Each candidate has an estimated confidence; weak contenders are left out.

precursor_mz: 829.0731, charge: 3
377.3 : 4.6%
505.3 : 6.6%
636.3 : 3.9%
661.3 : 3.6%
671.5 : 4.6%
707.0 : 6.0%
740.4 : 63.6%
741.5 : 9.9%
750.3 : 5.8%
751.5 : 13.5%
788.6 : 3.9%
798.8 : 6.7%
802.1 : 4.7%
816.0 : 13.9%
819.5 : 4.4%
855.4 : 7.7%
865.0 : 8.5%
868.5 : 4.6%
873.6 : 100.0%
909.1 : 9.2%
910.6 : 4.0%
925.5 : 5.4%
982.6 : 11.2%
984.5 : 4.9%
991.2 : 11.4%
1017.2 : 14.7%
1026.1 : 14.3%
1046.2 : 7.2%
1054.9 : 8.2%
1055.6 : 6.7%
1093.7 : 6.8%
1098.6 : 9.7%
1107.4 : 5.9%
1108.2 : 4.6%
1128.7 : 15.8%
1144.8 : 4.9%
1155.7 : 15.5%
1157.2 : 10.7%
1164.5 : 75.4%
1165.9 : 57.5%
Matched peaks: y6 = 740.4; y7 +D = 855.4; y8 +E = 984.5; y9(2+) +K(tmt) = 671.5; y10(2+) +A = 707.0; y11(2+) +Y = 788.6; y12(2+) +C(cam) = 868.5; y13(2+) +N = 925.5; y14(2+) +M = 991.2; y15(2+) +Q = 1054.9; b1 +(tmt)-F = 377.3; b3 +QM = 636.3; b4 +N = 750.3; b5 +C(cam) = 910.6; b8(2+) +YAK(tmt) = 751.5; b9(2+) +E = 816.0; b10(2+) +D = 873.6; b11(2+) +A = 909.1; b12(2+) +F = 982.6; b13(2+) +S = 1026.1; b14(2+) +Y = 1107.4; y15-H2O(2+) = 1046.2; b13-H2O(2+) = 1017.2; b14-H2O(2+) = 1098.6; y6+i = 741.5
Match: (tmt)-FQMNC(cam)YAK(tmt)EDAFSYPR
ID confidence: confident, 99%
Modified residues: a TMT 6/10/11-plex tag on the N-terminus, carbamidomethylation on C5 and a TMT 6/10/11-plex tag on K8; Formula: C106[13C]8H167N25[15N]2O31S2; Mass error: +0.1 ppm; Share of listed intensity explained: 60%; Protein's organism: Saccharomyces cerevisiae; Precursor neutral mass: 2484.197 Da; Stretches of unproven order: P15-R16

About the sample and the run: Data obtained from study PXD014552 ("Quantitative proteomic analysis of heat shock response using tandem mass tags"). The analysed material came from Saccharomyces cerevisiae. Sample conditions: run type: fraction series; method: TMT 2-plex, multinotch SPS-MS3, Orbitrap Fusion; fraction: super-fraction 11. MS2 resolution: low (0.5 m/z tolerance).